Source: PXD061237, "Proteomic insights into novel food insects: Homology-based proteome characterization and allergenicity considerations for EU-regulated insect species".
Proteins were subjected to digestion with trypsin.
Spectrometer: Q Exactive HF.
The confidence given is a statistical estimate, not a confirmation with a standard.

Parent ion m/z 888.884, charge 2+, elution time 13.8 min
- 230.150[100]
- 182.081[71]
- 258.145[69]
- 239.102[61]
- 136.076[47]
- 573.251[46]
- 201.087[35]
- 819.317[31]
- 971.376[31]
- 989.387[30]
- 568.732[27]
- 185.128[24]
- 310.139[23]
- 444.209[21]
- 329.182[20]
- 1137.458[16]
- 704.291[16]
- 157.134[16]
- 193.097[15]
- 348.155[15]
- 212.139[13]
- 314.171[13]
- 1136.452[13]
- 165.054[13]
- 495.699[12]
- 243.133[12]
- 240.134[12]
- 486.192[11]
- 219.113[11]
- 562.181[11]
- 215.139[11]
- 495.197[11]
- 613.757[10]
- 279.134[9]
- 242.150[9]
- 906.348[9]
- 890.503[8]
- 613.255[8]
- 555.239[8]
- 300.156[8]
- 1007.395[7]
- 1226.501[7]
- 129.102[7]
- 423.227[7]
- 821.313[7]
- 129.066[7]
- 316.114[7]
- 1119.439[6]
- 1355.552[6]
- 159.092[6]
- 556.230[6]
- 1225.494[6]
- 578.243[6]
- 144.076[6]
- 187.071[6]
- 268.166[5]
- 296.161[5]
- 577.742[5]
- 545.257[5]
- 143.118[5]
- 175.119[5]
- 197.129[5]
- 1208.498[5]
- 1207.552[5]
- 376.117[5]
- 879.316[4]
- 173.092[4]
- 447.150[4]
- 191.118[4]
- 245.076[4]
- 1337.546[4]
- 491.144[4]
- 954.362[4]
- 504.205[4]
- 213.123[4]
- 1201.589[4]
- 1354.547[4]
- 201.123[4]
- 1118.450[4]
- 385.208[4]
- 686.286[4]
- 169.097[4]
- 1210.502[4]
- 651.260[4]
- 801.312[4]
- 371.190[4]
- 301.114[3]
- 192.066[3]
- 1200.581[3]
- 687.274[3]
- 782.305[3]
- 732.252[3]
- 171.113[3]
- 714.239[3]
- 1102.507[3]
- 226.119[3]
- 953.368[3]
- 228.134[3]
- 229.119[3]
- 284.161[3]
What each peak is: [(230.15, "a2"), (182.08, "y1"), (258.15, "b2"), (239.10, "y2"), (136.08, "imm. Y"), (573.25, "b5"), (201.09, "int AE"), (819.32, "b7"), (989.39, "b9-H2O"), (185.13, "int LA"), (310.14, "y3"), (444.21, "b4"), (329.18, "b3"), (1137.46, "b10-H2O iso1"), (704.29, "b6"), (157.13, "int LA-CO"), (348.16, "int FAE"), (314.17, "int AEL"), (1136.45, "b10-H2O"), (243.13, "int EL"), (240.13, "b2-H2O"), (219.11, "int FA"), (215.14, "int EL-CO"), (242.15, "int LAG"), (906.35, "b8"), (555.24, "b5-H2O"), (300.16, "int LAD"), (1007.40, "b9"), (1226.50, "b11 iso1"), (423.23, "y4"), (129.07, "int AG"), (316.11, "int ADE"), (1355.55, "b12 iso1"), (1225.49, "b11"), (187.07, "int AD"), (296.16, "int AEL-H2O"), (545.26, "a5"), (376.12, "int DEM"), (173.09, "int AE-CO"), (191.12, "int FA-CO"), (245.08, "int DE"), (491.14, "int DEMD"), (1354.55, "b12"), (385.21, "int AELA"), (686.29, "b6-H2O"), (801.31, "b7-H2O"), (371.19, "int ELAG")]
Candidates:
1. [Carbamidomethyl]-SLADEMDSTFAELAGY (confidence 75%)
Neutral mass: 1775.753 Da